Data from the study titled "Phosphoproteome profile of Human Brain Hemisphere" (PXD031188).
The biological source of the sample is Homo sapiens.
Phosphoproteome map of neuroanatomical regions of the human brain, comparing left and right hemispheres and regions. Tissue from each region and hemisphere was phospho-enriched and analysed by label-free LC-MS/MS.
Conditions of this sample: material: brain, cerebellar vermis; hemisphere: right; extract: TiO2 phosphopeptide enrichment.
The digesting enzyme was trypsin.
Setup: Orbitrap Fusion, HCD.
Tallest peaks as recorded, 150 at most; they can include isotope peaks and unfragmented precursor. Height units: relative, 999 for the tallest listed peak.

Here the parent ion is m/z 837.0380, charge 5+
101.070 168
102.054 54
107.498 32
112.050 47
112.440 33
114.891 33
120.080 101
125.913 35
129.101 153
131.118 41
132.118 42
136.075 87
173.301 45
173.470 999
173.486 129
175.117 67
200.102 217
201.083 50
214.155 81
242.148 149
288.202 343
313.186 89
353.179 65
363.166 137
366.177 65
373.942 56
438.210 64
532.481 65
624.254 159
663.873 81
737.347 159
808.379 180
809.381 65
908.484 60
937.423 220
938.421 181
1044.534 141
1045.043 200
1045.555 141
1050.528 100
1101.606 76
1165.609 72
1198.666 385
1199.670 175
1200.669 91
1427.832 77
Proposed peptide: VHEEEIAELQAQIQYAQISVEMDVTKPDLSAALKDIR
ID confidence: good, 90%
Elemental formula: C182H298N48O62S | Calculated monoisotopic mass: 4180.1362 Da | Matched intensity: 54% | Protein: Neurofilament light polypeptide (NEFL, P07196) | Protein positions: 226-262 | Measured neutral mass: 4180.154 Da
Matched peaks: 101.070 is imm Q, 102.054 is imm E, 136.075 is imm Y, 175.117 is y1, 288.202 is y2, 313.186 is int(LQA), 363.166 is int(QYA), 366.177 is b3, 624.254 is b5, 737.347 is b6, 808.379 is b7, 809.381 is b7 isotope, 937.423 is b8, 938.421 is b8 isotope, 1044.534 is y19²⁺, 1045.043 is y19²⁺ isotope, 1050.528 is b9, 1101.606 is y10, 1198.666 is y11, 1199.670 is y11 isotope, 1200.669 is y11 2nd isotope, 1427.832 is y13